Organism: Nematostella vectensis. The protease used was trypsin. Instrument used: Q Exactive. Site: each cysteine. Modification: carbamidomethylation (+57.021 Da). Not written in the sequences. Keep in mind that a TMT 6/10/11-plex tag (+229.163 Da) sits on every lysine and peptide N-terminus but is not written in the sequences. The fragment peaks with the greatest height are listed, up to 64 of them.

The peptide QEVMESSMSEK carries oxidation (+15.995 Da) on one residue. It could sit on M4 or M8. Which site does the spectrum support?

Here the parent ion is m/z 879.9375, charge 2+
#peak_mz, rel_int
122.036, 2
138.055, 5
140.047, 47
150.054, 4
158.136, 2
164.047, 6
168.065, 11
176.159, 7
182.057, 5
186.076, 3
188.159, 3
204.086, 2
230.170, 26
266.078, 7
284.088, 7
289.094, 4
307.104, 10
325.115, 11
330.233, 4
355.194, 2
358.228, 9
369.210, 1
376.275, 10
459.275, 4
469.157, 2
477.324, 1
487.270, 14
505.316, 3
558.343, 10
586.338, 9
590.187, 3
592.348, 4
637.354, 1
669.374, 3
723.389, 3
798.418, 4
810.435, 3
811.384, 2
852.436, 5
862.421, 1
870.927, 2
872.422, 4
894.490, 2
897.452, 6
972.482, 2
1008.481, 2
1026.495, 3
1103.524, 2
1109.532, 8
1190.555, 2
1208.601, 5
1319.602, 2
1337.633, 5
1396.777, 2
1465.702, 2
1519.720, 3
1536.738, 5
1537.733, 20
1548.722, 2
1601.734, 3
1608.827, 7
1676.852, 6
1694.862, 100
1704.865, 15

Modification site M4, peptide QEVM[Oxidation]ESSMSEK. y4 at 723.389, y6 at 897.452 and y7 at 1026.495 can be explained by M4 but not by M8.

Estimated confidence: very high
Labelled peaks: whole tag (230.170), b2 (487.270), a3 (558.343), y1 (376.275), b3 (586.338), b1 (358.228), y8-CH4SO (1109.532), y6 (897.452), y9-CH4SO (1208.601), y10-CH4SO (1337.633), a1 (330.233), y3 (592.348), b5-CH4SO (798.418), a2 (459.275), y7 (1026.495), b4-CH4SO (669.374), y2 (505.316), y4 (723.389), b10-CH4SO (1319.602), b7-CH4SO (972.482), parent-H2O^2 (870.927), b8-CH4SO (1103.524), y7-H2O (1008.481), b9-CH4SO (1190.555), b5 (862.421)